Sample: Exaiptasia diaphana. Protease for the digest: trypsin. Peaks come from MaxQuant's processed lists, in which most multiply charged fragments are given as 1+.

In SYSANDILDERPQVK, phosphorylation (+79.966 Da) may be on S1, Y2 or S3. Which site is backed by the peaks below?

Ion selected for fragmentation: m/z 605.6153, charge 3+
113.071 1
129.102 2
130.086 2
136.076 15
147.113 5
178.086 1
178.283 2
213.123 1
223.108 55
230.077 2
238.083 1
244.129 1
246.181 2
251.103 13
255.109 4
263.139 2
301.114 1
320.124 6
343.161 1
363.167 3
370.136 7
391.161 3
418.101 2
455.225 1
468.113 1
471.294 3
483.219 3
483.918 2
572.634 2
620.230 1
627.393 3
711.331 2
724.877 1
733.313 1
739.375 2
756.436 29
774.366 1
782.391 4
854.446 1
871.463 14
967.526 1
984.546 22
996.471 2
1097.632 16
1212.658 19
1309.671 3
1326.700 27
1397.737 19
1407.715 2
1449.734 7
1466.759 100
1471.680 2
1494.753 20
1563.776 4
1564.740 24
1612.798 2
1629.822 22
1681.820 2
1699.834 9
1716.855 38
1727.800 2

With the modification at S3, the peptide reads SYS[+79.9663]ANDILDERPQVK. Checked against b2 at 251.103 and y13 at 1564.740: S3 fits, no fit for Y2. Checked against b2 at 251.103, y13 at 1564.740 and y14 at 1727.800: S3 fits, no fit for S1.

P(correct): 0.85
Runners-up: S[+79.9663]YSANDILDERPQVK [0.10]
Peak assignments (best match):
- 1466.759: y13-H3PO4
- 223.108: a2
- 756.436: y6
- 1326.700: y11
- 1564.740: y13
- 1629.822: y14-H3PO4
- 984.546: y8
- 1397.737: y12
- 1212.658: y10
- 1097.632: y9
- 136.076: immonium Y
- 871.463: y7
- 251.103: b2
- 320.124: b3-H3PO4
- 147.113: y1
- 627.393: y5
- 471.294: y4
- 1309.671: y11-NH3
- 391.161: b4-H3PO4
- 129.102: y1-H2O
- 1727.800: y14
- 230.077: int(ND)
- 1471.680: b13-H3PO4
- 246.181: y2
- 130.086: y1-NH3
- 418.101: b3
- 343.161: int(NDI)
- 468.113: int(S[+79.9663]AND)
- 301.114: int(AND)
- 733.313: b7-H3PO4
- 967.526: y8-NH3
- 620.230: b6-H3PO4